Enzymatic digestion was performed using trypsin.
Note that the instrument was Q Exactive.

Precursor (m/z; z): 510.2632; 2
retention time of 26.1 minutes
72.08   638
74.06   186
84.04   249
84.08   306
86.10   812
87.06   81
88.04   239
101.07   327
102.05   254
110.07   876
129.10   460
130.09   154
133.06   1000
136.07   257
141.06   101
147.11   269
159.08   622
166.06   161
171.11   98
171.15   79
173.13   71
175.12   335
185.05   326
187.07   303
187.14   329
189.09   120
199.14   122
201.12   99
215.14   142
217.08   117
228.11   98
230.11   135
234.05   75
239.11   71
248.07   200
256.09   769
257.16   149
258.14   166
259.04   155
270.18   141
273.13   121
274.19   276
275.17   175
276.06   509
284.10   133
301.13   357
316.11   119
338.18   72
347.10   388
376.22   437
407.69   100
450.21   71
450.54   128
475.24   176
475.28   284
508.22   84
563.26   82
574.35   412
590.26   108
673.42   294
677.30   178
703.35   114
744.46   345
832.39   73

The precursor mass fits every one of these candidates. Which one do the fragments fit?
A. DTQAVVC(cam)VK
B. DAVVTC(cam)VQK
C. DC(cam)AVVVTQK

Candidate C. b and y ions matched: 2 for A, 3 for B and 9 for C.

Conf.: 99%
Explained peaks: 72.08 [imm(V)]; 74.06 [imm(T)]; 84.04 [imm(Q-NH3)]; 84.08 [imm(K-NH3)]; 88.04 [a1]; 101.07 [imm(Q)]; 129.10 [y1-H2O]; 130.09 [y1-NH3]; 147.11 [y1]; 248.07 [a2]; 257.16 [y2-H2O]; 258.14 [y2-NH3]; 270.18 [int. AVV]; 275.17 [y2]; 276.06 [b2]; 347.10 [b3]; 376.22 [y3]; 475.28 [y4]; 574.35 [y5]; 673.42 [y6]; 744.46 [y7]